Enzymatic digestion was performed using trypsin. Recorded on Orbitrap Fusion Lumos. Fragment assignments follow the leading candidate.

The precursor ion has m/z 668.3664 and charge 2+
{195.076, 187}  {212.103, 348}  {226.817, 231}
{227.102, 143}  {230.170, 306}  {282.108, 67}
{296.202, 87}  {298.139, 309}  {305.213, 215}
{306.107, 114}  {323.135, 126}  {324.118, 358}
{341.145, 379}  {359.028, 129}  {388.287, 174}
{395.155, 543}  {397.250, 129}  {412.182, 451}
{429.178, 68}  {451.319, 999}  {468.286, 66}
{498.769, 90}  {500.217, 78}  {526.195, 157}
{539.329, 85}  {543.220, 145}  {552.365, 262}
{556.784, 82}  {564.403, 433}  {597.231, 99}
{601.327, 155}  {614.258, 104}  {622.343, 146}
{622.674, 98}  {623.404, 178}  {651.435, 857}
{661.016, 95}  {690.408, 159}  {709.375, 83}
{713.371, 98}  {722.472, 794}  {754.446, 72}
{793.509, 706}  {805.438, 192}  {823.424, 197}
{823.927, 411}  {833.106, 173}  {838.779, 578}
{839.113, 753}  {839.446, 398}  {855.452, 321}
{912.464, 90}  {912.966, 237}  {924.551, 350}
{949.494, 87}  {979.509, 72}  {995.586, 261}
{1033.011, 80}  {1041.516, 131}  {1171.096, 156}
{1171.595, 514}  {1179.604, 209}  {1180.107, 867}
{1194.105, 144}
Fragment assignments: 195.076 [b2-17], 212.103 [b2], 227.102 [PE internal], 298.139 [PEA internal], 305.213 [cleaved tag], 323.135 [b3-18], 324.118 [b3-17], 341.145 [b3], 395.155 [b4-17], 412.182 [b4], 429.178 [PEAM internal], 451.319 [y1], 500.217 [PEAMA internal], 526.195 [b5-17], 543.220 [b5], 564.403 [y2], 597.231 [b6-17], 614.258 [b6], 651.435 [y3], 722.472 [y4], 793.509 [y5], 924.551 [y6], 995.586 [y7]
Interpretation: NPEAMAASLK[TMTpro] (high, 99%)
PTMs: a TMTpro tag on K10; Precursor mass error: -0.5 ppm; Matched intensity: 49%; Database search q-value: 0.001; Measured neutral mass: 1334.718 Da